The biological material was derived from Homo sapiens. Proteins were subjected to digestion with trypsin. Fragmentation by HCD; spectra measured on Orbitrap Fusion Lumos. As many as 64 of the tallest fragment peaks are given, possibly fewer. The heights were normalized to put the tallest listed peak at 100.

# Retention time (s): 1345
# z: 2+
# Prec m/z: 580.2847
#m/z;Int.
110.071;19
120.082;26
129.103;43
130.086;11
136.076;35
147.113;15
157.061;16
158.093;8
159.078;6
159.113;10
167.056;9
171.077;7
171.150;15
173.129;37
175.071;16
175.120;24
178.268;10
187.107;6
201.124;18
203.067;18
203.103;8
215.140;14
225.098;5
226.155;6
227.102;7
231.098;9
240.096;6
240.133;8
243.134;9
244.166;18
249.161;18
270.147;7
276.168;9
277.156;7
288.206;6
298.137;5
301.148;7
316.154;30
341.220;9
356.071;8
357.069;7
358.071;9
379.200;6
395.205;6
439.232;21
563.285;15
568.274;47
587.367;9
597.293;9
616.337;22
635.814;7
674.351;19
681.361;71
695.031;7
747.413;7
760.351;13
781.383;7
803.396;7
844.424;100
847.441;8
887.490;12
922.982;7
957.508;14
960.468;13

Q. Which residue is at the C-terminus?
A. Residue: arginine (R).

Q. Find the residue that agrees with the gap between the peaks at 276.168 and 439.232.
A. The distance between the peaks is 163.064, which fits the residue mass of tyrosine (Y), 163.063.

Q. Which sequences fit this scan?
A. SDIYLEYTR
Est. probability: 0.99
Other possibilities: n/a

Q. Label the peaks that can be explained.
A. 136.076 (immonium Y), 158.093 (y_1-NH3), 175.071 (a_2), 175.120 (y_1), 203.067 (b_2), 215.140 (int(LE-CO)), 243.134 (int(LE)), 249.161 (int(IY-CO)), 276.168 (y_2), 277.156 (int(IY)), 316.154 (b_3), 439.232 (y_3), 568.274 (y_4), 681.361 (y_5), 844.424 (y_6), 957.508 (y_7)

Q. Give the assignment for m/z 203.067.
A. m/z 203.067: b_2, the first 2 residues (SD), charge 1+.

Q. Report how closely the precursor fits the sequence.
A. From the calculated m/z, 580.2851, an error of -0.7 ppm follows.

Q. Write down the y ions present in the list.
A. y1, y2, y3, y4, y5, y6 and y7.

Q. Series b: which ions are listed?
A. b2 and b3.